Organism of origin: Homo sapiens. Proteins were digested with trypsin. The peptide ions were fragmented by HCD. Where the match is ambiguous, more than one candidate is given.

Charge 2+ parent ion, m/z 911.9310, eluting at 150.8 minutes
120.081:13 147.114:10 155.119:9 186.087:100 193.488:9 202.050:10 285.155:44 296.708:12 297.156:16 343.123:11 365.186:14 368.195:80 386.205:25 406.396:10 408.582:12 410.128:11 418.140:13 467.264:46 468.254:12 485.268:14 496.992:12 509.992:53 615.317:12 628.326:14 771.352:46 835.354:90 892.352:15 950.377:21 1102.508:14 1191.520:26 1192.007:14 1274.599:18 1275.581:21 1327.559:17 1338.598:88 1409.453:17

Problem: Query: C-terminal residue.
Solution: Residue: lysine (K).

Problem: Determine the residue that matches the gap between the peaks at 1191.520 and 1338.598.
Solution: Gap 147.078: phenylalanine (F), residue mass 147.068.

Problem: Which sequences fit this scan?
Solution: ANVTVFLQDPDEEM(ox)AK - secure

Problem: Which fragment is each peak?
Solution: 147.114 y1 +K | 365.186 y3 +M(ox)A | 835.354 y7 | 950.377 y8 +D | 1191.520 y10 +LQ | 1338.598 y11 +F | 186.087 b2 +AN | 285.155 b3 +V | 386.205 b4 +T | 485.268 b5 +V | 771.352 y7-64 | 1274.599 y11-64 | 368.195 b4-18 | 467.264 b5-18 | 615.317 b6-17 | 120.081 F immonium

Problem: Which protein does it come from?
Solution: G1/S-specific cyclin-E1 (CCNE1, P24864), residues 33 to 48.

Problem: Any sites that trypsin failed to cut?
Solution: None.

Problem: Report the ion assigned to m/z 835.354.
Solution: For m/z 835.354, the assignment is y7: the last 7 residues (PDEEMAK), charge 1+.